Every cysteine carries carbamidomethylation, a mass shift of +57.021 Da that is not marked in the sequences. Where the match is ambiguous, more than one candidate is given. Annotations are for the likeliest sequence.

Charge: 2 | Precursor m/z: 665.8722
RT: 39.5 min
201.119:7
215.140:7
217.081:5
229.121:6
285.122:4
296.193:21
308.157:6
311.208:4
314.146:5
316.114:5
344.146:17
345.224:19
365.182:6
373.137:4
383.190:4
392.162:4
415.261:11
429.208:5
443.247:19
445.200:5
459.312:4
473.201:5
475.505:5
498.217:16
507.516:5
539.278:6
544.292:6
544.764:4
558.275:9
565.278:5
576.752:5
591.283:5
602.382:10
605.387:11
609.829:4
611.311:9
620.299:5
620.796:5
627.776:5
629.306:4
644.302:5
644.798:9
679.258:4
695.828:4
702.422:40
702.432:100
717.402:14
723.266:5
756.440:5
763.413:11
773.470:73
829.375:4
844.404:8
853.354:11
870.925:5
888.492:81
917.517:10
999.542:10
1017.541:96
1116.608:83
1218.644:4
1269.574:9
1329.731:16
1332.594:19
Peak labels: {"y3 +AVR": 345.22, "y5 +FI": 605.39, "y6 +P": 702.43, "y7 +A": 773.47, "y8 +D": 888.49, "y9 +E": 1017.54, "y10 +V": 1116.61, "b2 +IT": 215.14, "b4 +VE": 443.25, "b5 +D": 558.28, "b6 +A": 629.31, "y7-NH3": 756.44, "y9-H2O": 999.54, "b3-H2O": 296.19, "b6-H2O": 611.31, "internal-EDA": 316.11, "internal-VED": 344.15}
Assignment: ITVEDAPFIAVR (prob. 0.99)
Modified residues: none
Molecular formula: C61H99N15O18
Calculated mass: 1329.7293 Da
Matched intensity: 62%
Cleavages seen: 7 of 11
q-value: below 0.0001
Organism: Caulobacter vibrioides
Measured neutral mass: 1329.730 Da
Order not fixed by the main ion series: I1-T2, F8-I9, A10-R12

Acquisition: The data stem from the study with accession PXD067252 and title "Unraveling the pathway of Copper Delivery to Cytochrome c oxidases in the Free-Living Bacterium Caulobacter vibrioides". The sample is from Caulobacter vibrioides NA1000. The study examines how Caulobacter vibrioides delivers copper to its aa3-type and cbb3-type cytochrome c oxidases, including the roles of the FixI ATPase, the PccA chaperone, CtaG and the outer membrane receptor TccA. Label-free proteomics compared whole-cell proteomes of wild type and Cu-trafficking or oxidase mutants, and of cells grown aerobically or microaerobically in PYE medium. Experimental condition: strain: NA1000; material: whole cells. Enzyme: trypsin. Instrument | timsTOF Pro.